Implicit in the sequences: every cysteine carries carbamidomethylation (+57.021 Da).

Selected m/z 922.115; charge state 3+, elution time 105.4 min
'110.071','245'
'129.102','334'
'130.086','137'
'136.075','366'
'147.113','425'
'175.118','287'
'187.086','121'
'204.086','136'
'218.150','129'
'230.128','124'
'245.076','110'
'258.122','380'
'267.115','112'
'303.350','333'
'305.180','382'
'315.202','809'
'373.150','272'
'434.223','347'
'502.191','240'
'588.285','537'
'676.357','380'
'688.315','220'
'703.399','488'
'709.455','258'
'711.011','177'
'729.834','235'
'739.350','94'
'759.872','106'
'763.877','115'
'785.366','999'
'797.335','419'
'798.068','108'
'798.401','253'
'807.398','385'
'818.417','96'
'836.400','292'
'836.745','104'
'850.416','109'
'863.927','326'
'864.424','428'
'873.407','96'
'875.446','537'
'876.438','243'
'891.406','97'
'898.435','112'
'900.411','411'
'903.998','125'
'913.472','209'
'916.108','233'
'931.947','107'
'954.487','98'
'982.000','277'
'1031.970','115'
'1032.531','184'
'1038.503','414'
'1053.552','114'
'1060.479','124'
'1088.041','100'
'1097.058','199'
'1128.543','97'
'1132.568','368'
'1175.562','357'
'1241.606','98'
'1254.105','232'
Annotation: y1 +K (147.113); y3 +GT (305.180); y4 +E (434.223); y7 +GVI (703.399); y8 +N(+0.98) (818.417); y9 +G (875.446); y10 +Y (1038.503); y11 +H (1175.562); y11(2+) (588.285); y14(2+) +HTL (763.877); y15(2+) +S (807.398); y17(2+) +VL (913.472); y18(2+) +H (982.000); y19(2+) +T (1032.531); y23(2+) (1254.105); y24(3+) +W (898.435); b2 +AW (258.122); b4 +ED (502.191); b12(2+) (688.315); y1-18 (129.102); y1-17 (130.086); y20-17(2+) (1088.041); b13-18(2+) (729.834); a2 (230.128); parent-18(3+) (916.108); internal ED (245.076); immonium H (110.071); immonium Y (136.075)
Sequences that fit:
* AWEDAQTHVLSHTLHYGN(+0.98)GVIEGTK	98%
Calculated monoisotopic mass: 2763.3253 Da
Intensity explained: 48%
Bond coverage: 17 of 24
Precursor neutral mass: 2763.323 Da

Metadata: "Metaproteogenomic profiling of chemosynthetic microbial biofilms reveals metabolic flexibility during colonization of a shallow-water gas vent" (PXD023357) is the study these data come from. Sample details: organism: microbial mat metagenome (Epsilon- and Gammaproteobacteria); material: filamentous microbial biofilm; setting: shallow-water marine gas vent, about 3 m depth; extract: total protein, Laemmli buffer and urea, in-gel trypsin digest; method: label-free nanoLC-MS/MS, C18, Q Exactive HF, data-dependent acquisition. Proteolysis: trypsin.